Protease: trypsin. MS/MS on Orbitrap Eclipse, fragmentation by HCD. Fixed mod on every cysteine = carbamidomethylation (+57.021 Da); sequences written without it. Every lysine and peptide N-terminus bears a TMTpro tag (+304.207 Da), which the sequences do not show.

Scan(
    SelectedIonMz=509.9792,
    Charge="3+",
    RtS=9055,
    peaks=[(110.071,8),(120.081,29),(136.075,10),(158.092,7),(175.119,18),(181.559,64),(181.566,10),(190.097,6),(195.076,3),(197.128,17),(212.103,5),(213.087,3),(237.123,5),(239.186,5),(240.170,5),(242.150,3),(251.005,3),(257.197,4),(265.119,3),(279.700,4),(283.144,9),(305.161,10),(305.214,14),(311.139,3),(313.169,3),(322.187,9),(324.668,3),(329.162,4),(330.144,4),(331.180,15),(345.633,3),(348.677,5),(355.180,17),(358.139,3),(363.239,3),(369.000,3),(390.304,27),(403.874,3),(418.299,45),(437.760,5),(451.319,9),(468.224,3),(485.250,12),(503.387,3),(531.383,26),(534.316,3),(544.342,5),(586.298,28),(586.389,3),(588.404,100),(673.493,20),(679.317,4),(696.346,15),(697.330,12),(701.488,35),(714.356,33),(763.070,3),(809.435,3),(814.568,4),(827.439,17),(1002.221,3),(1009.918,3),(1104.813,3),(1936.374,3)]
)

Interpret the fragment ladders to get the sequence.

Neutral precursor mass: 1526.916 Da, from m/z 509.9792 at charge 3+.

y fragments, read from the C-terminus, starting with one water and one proton (19.018):
y1 175.119: +156.101 = R
y2 322.187: +147.068 = F
y3 485.250: +163.063 = Y
y4 586.298: +101.048 = T
y5 714.356: +128.058 = Q
y6 827.439: +113.083 = L/I
Last y ion to MH+: 700.48 = a gap of unknown composition

b ions in order from the N-terminus, measured from a proton (1.007):
b1 418.299: +417.292 = L/I with the terminal +304.21
b2 531.383: +113.084 = L/I
b3 588.404: +57.021 = G
b4 701.488: +113.084 = L/I
b5 814.568: +113.080 = L/I

With a calculated mass of 1526.915 Da, ILGLLQTYFR is the matched peptide. The ladders do not distinguish L from I.

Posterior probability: 0.99
Labelled peaks:
  175.119 y1 +R
  322.187 y2 +F
  485.250 y3 +Y
  586.298 y4 +T
  714.356 y5 +Q
  827.439 y6 +L
  418.299 b1 +I
  531.383 b2 +L
  588.404 b3 +G
  701.488 b4 +L
  814.568 b5 +L
  158.092 y1-NH3
  305.161 y2-NH3
  468.224 y3-NH3
  696.346 y5-H2O
  697.330 y5-NH3
  348.677 y5-H2O++
  809.435 y6-H2O
  390.304 a1
  503.387 a2
  673.493 a4
  237.123 int(TY-CO)
  242.150 int(LQ)
  265.119 int(TY)
  283.144 int(YF-CO)
  311.139 int(YF)
  120.081 immonium F
  136.075 immonium Y
  305.214 cleaved tag